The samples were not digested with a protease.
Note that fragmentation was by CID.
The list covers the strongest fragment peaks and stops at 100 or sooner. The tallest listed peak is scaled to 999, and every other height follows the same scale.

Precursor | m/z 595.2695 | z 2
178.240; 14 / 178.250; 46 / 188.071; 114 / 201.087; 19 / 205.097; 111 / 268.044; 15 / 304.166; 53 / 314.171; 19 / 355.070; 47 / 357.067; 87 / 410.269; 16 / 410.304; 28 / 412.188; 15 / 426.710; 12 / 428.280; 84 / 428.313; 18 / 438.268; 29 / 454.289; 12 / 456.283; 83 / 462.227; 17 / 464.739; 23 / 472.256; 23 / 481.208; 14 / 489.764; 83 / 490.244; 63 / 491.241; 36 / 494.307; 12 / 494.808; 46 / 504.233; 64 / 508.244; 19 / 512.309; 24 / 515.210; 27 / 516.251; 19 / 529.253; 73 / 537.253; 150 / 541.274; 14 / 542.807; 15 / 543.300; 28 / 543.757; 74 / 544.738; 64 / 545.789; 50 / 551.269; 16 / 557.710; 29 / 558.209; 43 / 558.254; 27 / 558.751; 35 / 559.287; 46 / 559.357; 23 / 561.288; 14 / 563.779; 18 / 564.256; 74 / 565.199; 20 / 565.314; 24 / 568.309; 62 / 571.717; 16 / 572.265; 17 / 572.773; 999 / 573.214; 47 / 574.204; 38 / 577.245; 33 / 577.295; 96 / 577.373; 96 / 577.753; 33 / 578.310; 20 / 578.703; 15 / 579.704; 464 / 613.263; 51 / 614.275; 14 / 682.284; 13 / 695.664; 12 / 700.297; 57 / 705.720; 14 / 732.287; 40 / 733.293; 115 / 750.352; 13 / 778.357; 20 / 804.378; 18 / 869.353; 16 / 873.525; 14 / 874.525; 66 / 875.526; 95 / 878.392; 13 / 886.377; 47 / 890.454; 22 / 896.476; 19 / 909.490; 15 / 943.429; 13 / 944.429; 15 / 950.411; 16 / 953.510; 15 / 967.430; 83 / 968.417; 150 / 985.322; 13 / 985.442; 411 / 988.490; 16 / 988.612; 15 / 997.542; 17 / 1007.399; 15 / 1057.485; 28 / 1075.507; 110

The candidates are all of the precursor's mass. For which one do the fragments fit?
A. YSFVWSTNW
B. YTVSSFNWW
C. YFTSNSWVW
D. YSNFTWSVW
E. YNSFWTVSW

YFTSNSWVW, candidate C.

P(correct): 0.99
Ions assigned:
y1 205.097
y2 304.166
y3 490.244
y6 778.357
b3 412.188
b5 613.263
b6 700.297
b7 886.377
b8 985.442
b4-H2O 481.208
b6-H2O 682.284
b7-NH3 869.353
b8-H2O 967.430
b8-NH3 968.417